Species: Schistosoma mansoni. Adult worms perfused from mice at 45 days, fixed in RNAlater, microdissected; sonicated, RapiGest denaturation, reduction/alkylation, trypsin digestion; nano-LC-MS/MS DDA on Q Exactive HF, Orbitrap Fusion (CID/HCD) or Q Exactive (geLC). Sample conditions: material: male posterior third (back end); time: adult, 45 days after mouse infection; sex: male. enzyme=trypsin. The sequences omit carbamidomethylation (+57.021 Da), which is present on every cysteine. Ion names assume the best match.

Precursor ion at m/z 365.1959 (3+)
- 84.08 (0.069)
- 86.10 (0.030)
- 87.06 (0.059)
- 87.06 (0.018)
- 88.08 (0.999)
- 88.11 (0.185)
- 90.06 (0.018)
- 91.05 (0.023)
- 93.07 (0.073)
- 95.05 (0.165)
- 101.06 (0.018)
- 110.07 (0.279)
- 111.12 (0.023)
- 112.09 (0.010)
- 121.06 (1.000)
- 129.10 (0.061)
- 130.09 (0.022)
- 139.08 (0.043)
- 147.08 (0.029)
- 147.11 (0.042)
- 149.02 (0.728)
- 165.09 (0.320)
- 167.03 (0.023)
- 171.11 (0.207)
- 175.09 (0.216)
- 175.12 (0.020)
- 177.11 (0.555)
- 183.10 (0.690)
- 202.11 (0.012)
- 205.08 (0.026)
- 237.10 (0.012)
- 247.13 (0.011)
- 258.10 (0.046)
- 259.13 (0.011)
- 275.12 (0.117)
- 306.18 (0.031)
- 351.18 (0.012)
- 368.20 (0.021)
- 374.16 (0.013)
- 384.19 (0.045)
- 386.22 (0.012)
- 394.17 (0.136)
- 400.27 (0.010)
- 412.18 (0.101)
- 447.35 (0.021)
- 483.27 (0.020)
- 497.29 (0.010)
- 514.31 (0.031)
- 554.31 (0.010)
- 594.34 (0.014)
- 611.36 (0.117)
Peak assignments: imm(K-NH3) (84.08); imm(N) (87.06); imm(H) (110.07); imm(R-NH3) (112.09); y1-H2O (129.10); y1-NH3 (130.09); y1 (147.11); a2 (247.13); b2 (275.12); y5 2+ (306.18); a3 (384.19); b3-H2O (394.17); y3 (400.27); b3 (412.18); y4-NH3 (497.29); y4 (514.31); y5-NH3 (594.34); y5 (611.36)
Call: HHHAPNRPK, probability 0.90
Mods: none
Molecular formula: C47H72N20O11
Monoisotopic mass: 1092.5689 Da
Error: -2.8 ppm
Cleavages seen: 6 of 8
Protein's organism: Schistosoma mansoni
Residues the ladder does not order: R7-P8